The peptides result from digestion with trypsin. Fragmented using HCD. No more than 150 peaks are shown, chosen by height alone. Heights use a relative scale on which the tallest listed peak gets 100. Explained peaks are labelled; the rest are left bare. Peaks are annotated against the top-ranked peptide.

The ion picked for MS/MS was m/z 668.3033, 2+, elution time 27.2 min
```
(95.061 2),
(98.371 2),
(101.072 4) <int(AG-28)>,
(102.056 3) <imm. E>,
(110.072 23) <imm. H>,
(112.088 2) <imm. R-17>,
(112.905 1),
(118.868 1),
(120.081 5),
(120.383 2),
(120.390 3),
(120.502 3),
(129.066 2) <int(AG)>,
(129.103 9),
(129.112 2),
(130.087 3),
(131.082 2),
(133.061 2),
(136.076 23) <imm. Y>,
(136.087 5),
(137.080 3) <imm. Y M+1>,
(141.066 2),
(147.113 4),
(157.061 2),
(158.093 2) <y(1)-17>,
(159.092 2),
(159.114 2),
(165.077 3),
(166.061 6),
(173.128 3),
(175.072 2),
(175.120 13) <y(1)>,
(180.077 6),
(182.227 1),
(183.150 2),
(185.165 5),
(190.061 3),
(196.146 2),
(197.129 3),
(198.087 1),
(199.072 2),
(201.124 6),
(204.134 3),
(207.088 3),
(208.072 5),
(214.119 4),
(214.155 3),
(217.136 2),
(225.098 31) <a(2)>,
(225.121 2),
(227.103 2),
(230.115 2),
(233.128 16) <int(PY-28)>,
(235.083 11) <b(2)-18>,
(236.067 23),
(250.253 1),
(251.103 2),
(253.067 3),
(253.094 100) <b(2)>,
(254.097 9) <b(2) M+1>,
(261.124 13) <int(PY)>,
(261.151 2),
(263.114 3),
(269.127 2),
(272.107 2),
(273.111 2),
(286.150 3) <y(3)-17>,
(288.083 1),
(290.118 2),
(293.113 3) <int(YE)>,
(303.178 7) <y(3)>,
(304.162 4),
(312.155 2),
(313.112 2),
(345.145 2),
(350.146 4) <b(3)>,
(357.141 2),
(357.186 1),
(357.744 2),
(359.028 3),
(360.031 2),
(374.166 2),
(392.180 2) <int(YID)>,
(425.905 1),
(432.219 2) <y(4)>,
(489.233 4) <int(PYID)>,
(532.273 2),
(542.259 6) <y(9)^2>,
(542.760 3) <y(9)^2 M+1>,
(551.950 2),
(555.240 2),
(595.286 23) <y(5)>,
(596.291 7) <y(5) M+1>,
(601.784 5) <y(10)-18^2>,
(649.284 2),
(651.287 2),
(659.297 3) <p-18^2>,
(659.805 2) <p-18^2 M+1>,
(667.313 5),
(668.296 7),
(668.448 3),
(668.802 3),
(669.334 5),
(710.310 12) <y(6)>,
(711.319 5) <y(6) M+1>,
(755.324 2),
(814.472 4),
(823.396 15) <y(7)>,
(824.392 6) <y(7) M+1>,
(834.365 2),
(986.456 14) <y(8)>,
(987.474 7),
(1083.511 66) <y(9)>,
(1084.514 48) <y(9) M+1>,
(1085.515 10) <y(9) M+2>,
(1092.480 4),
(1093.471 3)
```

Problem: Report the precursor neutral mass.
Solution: Take the m/z, subtract 1.00728, multiply what remains by 2, and you get 1334.592 Da.

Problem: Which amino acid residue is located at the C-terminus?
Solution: Arginine, written R.

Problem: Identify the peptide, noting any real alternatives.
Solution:
1. DHPYIDYEAGR, very strong

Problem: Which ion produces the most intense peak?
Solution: The m/z 253.094 peak is b(2), meaning the first 2 residues (DH), charge 1+.

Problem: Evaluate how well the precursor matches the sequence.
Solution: The error is +2.2 ppm, given a calculated m/z of 668.3018.

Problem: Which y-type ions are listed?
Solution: y1, y3, y4, y5, y6, y7, y8 and y9.